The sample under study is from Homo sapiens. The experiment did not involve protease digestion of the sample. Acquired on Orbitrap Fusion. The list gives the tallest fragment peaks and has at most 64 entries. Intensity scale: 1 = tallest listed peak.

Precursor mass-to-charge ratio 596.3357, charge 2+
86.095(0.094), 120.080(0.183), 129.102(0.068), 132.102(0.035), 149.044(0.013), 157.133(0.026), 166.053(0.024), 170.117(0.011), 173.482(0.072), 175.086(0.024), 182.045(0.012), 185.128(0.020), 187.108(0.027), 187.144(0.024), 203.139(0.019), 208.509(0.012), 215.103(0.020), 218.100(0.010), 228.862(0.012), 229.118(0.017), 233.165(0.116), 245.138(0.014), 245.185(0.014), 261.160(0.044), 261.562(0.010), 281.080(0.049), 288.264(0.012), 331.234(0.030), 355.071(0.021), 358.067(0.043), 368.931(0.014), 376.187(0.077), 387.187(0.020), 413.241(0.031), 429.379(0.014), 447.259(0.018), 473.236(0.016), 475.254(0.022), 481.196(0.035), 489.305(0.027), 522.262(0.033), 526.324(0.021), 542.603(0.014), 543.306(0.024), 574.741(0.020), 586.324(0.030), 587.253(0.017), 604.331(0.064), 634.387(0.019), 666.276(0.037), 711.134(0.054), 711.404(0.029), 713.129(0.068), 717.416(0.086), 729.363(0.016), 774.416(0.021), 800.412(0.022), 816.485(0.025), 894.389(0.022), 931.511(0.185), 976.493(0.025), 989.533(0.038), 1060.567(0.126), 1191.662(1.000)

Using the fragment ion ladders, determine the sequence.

The precursor ion at m/z 596.3357 carries charge 2+, so its neutral mass is 1190.657 Da.

y ions in order from the C-terminus, measured from water plus a proton (19.018):
y1 132.102: +113.084 = L/I
y2 203.139: +71.037 = A
y3 331.234: +128.095 = K
y5 489.305: +158.071 = a gap that could be A + S, or G + T
y6 604.331: +115.026 = D
y7 717.416: +113.085 = L/I
y8 816.485: +99.069 = V
y9 931.511: +115.026 = D
From the last y ion to the intact peptide (MH+): 260.15 = a gap that could be F + L/I

b series (read from the N-terminus; start 1.007, a proton):
b2 261.160: +260.153 = a gap that could be F + L/I
b3 376.187: +115.027 = D
b4 475.254: +99.067 = V
b 989.533: +514.279 = residues not identified by this step
b 1060.567: +71.034 = A
Remainder from the last b ion to MH+ minus water: 113.09 = L/I

Combined: [260.153 Da]DVLD[158.071 Da]KAL. These steps give only the mass of each gap. Any L could be I.

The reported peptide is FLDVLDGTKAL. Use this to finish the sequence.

Gap 260.153 -> FL (260.152)
Gap 158.071 -> GT (158.069)
Its calculated mass is 1190.655 Da, and the precursor gives 1190.657.

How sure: very high
Peak annotations: 86.10 imm L/I; 120.08 imm F; 132.10 y(1); 203.14 y(2); 233.17 a(2); 261.16 b(2); 331.23 y(3); 376.19 b(3); 387.19 internal LDGT; 447.26 a(4); 475.25 b(4); 489.31 y(5); 586.32 y(6)-H2O; 604.33 y(6); 717.42 y(7); 816.49 y(8); 931.51 y(9); 989.53 b(9); 1060.57 b(10); 1191.66 precursor
Probable co-eluting peptide: ALIDLGQSIDM[+15.9949], 2+, precursor 596.30. Ions: 166.05 y(1); 185.13 b(2); 281.08 y(2); 413.24 b(4); 481.20 y(4); 526.32 b(5); 666.28 y(6); 711.40 b(7); 894.39 y(8)